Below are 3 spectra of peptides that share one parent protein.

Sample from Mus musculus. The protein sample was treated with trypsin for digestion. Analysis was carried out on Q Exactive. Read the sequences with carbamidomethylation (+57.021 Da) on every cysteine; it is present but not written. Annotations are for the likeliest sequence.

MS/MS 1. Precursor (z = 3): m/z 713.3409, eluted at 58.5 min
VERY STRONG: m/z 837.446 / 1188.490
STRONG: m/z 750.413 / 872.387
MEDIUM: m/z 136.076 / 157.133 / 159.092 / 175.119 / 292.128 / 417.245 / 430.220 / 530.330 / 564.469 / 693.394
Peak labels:
y1 +R	175.119
y3 +IE	417.245
y4 +I	530.330
y5 +Y	693.394
y6 +G	750.413
y7 +S	837.446
b3 +WSR	430.220
b7	872.387
b11	1188.490
immonium Y	136.076
immonium W	159.092
Sequence: WSRPETDGGSDISGYIIER
Posterior probability: 99%

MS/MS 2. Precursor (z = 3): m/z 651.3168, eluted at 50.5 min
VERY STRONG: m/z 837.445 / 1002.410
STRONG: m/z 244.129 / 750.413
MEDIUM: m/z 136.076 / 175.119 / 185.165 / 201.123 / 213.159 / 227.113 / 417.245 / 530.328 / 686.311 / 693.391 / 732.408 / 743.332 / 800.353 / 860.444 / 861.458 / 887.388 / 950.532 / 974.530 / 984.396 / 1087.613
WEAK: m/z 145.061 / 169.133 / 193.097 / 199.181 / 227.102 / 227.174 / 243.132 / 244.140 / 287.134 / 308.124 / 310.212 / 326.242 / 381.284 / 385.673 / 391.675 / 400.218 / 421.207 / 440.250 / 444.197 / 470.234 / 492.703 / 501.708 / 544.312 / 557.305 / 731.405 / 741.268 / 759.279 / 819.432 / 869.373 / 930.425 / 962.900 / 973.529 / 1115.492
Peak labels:
y1 +R	175.119
y3 +IE	417.245
y4 +I	530.328
y5 +Y	693.391
y6 +G	750.413
y7 +S	837.445
y8 +I	950.532
b2 +SR	244.140
b4 +PE	470.234
b6 +TD	686.311
b7 +G	743.332
b8 +G	800.353
b9 +S	887.388
b9^2	444.197
b10 +D	1002.410
b10^2	501.708
b11 +I	1115.492
y2-NH3	287.134
y3-NH3	400.218
y6-H2O	732.408
y7-H2O	819.432
b2-NH3	227.113
b8-H2O^2	391.675
b9-H2O	869.373
b10-H2O	984.396
b10-H2O^2	492.703
int GS	145.061
int II-CO	199.181
int IS	201.123
int PE	227.102
int II	227.174
int IE	243.132
int SGY	308.124
int ISGY	421.207
immonium Y	136.076
Sequence: SRPETDGGSDISGYIIER
Posterior probability: 99%

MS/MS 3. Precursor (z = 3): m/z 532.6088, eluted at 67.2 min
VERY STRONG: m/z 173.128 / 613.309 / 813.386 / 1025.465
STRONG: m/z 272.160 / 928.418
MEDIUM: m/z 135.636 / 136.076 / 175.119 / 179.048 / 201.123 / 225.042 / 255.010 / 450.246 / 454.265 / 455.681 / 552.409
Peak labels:
y1 +R	175.119
y3 +QF	450.246
y4 +Y	613.309
y6 +AE	813.386
y7 +D	928.418
y8 +P	1025.465
b2 +TV	201.123
b5-H2O	454.265
a2	173.128
int TGL	272.160
immonium Y	136.076
Sequence: TVTGLVPDAEYQFR
Posterior probability: 99%

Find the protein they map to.
Titin (Ttn, A2ASS6).